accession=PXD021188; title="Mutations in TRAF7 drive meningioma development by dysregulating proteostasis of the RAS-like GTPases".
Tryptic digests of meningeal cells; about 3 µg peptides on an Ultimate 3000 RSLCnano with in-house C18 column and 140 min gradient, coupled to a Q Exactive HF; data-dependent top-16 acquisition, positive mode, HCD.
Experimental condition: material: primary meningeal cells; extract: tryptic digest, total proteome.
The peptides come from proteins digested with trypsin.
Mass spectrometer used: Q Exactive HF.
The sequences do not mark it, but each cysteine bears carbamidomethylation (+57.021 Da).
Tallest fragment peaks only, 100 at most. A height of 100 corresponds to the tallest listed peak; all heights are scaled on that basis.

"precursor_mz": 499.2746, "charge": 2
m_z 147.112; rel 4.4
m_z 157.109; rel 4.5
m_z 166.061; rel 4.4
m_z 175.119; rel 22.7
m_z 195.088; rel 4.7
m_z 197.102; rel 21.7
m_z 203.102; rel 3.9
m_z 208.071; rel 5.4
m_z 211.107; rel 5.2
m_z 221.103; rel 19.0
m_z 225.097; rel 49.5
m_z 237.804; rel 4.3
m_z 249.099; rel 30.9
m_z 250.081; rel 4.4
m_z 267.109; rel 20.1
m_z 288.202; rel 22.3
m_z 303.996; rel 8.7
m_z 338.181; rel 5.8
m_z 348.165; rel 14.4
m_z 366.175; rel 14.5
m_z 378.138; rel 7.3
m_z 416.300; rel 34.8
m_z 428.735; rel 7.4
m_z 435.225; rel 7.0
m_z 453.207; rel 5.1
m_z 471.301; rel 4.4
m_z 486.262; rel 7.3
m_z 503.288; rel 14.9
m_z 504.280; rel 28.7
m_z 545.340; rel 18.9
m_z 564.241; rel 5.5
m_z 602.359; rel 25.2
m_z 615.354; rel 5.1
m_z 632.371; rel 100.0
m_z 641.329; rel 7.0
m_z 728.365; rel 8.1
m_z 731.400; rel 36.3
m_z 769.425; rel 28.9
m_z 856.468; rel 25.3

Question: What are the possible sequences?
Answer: (+42.01)-VSHSELRK (confidence 99%)

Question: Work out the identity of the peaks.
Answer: 147.112: y1 | 197.102: int. SH-CO | 211.107: b2-H2O | 225.097: int. SH | 338.181: a3 | 348.165: b6++ | 366.175: b3 | 416.300: y3 | 428.735: y7++ | 453.207: b4 | 486.262: int. SELR | 545.340: y4 | 564.241: b5-H2O | 615.354: y5-NH3 | 632.371: y5 | 769.425: y6 | 856.468: y7

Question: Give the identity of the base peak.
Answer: At m/z 632.371: y5, corresponding to the last 5 residues (SELRK), charge 1+.